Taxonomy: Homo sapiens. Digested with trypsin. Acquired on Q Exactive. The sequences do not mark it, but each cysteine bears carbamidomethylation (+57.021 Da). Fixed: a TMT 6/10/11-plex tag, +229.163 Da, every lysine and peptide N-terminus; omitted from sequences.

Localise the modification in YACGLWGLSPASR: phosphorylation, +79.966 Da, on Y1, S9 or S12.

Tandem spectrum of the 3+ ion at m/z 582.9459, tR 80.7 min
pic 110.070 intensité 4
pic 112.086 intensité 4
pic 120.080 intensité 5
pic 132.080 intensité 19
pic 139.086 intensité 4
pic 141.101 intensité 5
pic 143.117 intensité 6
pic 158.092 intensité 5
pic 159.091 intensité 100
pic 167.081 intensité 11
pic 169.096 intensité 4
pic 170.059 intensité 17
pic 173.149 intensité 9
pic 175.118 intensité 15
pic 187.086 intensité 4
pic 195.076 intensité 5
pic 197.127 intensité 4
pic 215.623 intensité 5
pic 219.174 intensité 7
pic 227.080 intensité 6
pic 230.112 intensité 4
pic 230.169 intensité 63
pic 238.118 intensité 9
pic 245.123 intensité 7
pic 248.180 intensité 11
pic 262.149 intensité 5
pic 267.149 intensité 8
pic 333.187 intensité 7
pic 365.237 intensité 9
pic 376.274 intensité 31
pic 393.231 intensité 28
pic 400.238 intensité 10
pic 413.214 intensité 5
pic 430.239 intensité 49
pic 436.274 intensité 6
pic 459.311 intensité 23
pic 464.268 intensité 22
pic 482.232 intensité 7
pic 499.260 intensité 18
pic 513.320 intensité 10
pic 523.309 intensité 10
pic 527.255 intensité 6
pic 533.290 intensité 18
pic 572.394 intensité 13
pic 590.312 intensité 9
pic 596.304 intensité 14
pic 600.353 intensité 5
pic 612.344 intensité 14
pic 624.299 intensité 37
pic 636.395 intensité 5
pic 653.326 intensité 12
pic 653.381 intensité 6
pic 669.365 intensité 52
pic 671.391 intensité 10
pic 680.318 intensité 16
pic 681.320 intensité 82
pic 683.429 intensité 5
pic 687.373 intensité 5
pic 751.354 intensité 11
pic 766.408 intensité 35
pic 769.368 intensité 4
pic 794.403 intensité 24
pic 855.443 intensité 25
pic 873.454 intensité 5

Evidence: y2 at 262.149, y3 at 333.187 and y4 at 430.239. Fits S9. Does not fit S12. Placement on S9 fits b1 at 393.231, b3 at 624.299 and b4 at 681.320; placement on Y1 does not. The site is S9, that is, YACGLWGLS(+79.97)PASR.

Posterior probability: 0.99
Peak annotations: y1 = 175.12, y2 = 262.15, y3 = 333.19, y4 = 430.24, y4++ = 215.62, b1 = 393.23, b2 = 464.27, b3 = 624.30, b4 = 681.32, b5 = 794.40, y1-NH3 = 158.09, y2-NH3 = 245.12, y4-NH3 = 413.21, y5-H3PO4 = 499.26, y6-H3PO4 = 612.34, y7-H3PO4 = 669.37, y8-H3PO4 = 855.44, a1 = 365.24, a2 = 436.27, a3 = 596.30, a4 = 653.33, a5 = 766.41, internal PA-CO = 141.10, internal PA = 169.10, immonium R-NH3 = 112.09, immonium W = 159.09, intact tag = 230.17